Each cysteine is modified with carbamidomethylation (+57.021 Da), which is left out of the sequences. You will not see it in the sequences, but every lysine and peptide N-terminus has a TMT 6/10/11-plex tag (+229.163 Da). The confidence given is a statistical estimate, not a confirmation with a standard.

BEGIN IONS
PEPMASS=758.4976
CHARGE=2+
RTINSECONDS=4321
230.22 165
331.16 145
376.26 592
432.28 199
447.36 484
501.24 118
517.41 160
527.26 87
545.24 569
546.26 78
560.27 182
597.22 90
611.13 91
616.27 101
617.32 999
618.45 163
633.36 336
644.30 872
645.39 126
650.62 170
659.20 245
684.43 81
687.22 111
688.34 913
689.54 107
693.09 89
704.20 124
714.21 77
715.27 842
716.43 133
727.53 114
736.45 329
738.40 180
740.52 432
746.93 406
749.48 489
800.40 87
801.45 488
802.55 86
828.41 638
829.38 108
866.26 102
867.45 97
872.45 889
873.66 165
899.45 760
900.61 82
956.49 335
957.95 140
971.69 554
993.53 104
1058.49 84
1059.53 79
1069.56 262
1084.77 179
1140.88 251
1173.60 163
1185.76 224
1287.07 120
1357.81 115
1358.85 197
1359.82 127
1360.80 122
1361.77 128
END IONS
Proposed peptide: TTLVALAGLAK [0.99]
Error: +0.3 ppm; Backbone bonds with an ion: 10 of 10; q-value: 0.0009; Order not fixed by the main ion series: none
Matched peaks: 331.16 = b_1+, 376.26 = y_1+, 432.28 = b_2+, 447.36 = y_2+, 527.26 = b_3-H2O+, 545.24 = b_3+, 546.26 = b_3+ isotope, 560.27 = y_3+, 616.27 = a_4+, 617.32 = y_4+, 618.45 = y_4+ isotope, 644.30 = b_4+, 645.39 = b_4+ isotope, 688.34 = y_5+, 715.27 = b_5+, 716.43 = b_5+ isotope, 749.48 = precursor-H2O++, 800.40 = a_6+, 801.45 = y_6+, 802.55 = y_6+ isotope, 828.41 = b_6+, 829.38 = b_6+ isotope, 872.45 = y_7+, 899.45 = b_7+, 900.61 = b_7+ isotope, 956.49 = b_8+, 971.69 = y_8+, 1069.56 = b_9+, 1084.77 = y_9+, 1185.76 = y_10+

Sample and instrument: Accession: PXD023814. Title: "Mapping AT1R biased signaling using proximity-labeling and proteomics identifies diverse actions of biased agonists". Sample organism: Homo sapiens. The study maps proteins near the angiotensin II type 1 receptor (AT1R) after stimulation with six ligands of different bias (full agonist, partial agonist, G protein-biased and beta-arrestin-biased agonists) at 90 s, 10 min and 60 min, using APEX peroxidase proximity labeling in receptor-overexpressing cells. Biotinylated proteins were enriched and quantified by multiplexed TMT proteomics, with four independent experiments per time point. Conditions of this sample: material: cells (streptavidin-enriched proximity-labeled proteins); genotype: doxycycline-inducible AT1R-APEX overexpression; extract: biotin-streptavidin enrichment; method: TMT multiplexed labeling, Orbitrap. The sample was digested using trypsin. Fragmentation used: CID. Fragment m/z values are accurate only to about 0.5.